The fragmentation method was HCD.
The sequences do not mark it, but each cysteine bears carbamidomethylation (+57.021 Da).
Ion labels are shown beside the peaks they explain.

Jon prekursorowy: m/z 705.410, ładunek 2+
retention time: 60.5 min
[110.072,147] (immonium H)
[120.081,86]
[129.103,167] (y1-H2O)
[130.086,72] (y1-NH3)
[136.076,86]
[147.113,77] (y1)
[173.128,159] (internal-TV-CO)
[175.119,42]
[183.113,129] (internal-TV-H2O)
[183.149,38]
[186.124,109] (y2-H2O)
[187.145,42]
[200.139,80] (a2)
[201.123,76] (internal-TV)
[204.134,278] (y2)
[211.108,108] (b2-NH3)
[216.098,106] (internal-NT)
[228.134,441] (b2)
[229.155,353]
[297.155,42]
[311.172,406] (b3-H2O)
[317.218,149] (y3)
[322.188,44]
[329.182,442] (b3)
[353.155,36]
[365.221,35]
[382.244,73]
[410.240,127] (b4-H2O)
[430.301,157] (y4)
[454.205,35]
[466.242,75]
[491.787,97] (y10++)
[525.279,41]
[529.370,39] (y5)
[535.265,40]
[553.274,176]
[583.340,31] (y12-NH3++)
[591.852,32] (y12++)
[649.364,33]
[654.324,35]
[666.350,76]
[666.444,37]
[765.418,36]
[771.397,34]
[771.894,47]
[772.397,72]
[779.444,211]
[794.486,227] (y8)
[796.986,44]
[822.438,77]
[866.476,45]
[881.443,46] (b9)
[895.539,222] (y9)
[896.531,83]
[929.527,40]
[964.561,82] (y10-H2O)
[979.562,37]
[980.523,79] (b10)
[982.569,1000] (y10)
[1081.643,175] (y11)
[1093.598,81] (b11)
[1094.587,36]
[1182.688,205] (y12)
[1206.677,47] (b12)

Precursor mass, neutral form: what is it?
1408.805 Da, where the mass equals 2 times (m/z − 1.00728).

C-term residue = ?
It is lysine (K).

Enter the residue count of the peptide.
It has 14 residues.

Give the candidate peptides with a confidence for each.
LNTVSTGAHVLLGK
Certainty: high

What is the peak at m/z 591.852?
m/z 591.852 is labelled y12++, which refers to the last 12 residues (TVSTGAHVLLGK), charge 2+.

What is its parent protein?
Glucokinase regulatory protein (GCKR, Q14397), residues 486 to 499.

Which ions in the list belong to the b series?
b2, b3, b9, b10, b11 and b12.